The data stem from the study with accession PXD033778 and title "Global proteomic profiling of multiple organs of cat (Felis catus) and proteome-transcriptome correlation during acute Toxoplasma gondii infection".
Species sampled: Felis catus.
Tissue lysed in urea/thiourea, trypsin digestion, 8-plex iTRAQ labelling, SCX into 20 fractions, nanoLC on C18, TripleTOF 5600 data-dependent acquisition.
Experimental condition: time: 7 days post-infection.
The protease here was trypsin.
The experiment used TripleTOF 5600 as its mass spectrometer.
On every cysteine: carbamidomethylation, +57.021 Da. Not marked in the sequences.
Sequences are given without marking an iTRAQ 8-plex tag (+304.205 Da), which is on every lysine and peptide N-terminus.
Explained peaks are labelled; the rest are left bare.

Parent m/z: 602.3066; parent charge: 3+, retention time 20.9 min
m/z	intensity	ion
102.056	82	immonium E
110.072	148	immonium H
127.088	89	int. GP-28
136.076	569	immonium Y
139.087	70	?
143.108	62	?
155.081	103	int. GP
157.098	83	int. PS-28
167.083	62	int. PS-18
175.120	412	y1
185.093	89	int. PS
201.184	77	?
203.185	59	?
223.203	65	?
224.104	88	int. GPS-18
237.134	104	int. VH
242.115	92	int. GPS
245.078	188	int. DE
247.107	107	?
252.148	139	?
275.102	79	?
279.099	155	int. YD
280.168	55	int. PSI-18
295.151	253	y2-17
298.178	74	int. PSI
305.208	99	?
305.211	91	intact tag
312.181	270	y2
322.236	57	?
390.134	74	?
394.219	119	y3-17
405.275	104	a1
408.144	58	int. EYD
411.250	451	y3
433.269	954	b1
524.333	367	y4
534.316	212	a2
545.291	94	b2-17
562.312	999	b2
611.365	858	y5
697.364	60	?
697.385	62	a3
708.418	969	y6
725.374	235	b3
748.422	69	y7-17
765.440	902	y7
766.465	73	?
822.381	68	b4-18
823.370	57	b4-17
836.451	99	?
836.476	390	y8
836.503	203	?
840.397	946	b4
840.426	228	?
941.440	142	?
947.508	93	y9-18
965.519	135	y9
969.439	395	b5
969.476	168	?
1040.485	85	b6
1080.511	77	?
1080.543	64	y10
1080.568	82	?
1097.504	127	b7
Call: QEYDEAGPSIVHR
Assignment confidence: almost certain
Precursor mass error: -4.3 ppm | Order not shown by the fragments: none